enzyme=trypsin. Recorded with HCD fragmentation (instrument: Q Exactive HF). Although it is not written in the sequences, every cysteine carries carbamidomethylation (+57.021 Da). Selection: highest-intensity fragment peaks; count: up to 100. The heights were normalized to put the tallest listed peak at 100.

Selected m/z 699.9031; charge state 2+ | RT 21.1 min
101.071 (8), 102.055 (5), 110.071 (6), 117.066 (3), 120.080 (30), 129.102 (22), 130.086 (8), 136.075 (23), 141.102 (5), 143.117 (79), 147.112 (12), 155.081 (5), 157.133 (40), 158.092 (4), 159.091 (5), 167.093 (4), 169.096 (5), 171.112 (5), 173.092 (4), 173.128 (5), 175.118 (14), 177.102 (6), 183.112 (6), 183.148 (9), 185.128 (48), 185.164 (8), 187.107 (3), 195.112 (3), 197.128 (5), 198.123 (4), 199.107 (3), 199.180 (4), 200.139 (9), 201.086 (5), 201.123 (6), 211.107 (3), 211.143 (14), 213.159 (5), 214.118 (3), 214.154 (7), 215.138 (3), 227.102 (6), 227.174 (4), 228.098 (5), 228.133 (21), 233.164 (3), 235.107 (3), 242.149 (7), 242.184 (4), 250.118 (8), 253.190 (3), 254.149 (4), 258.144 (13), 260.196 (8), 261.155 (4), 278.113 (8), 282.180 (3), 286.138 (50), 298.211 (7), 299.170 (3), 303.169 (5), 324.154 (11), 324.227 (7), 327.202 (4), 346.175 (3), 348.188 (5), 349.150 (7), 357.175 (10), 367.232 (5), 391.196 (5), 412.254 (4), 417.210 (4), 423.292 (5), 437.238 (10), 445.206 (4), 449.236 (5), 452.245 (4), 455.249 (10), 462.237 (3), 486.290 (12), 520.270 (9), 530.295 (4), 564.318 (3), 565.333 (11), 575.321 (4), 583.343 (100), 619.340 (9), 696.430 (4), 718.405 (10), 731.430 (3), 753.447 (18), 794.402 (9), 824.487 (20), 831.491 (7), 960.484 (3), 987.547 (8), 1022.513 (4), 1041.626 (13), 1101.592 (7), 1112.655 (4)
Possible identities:
  ALLNYAGLPPELK: secure
Molecular formula: C66H107N15O18 | Bond coverage: 10 of 12 | Observed mass: 1397.792 Da | Order taken from the database: A1-L2, P10-E11
Peak assignments:
- 102.06: Imm-E
- 129.10: y1-H2O
- 130.09: y1-NH3
- 136.08: Imm-Y
- 147.11: y1
- 157.13: a2
- 185.13: b2
- 242.15: int. AGL
- 242.18: y2-H2O
- 260.20: y2
- 298.21: b3
- 324.15: int. PPE
- 349.15: int. NYA
- 391.20: int. LNY
- 412.25: b4
- 437.24: int. LPPE
- 486.29: y4
- 565.33: y5-H2O
- 575.32: b5
- 583.34: y5
- 696.43: y6
- 753.45: y7
- 824.49: y8
- 987.55: y9
- 1101.59: y10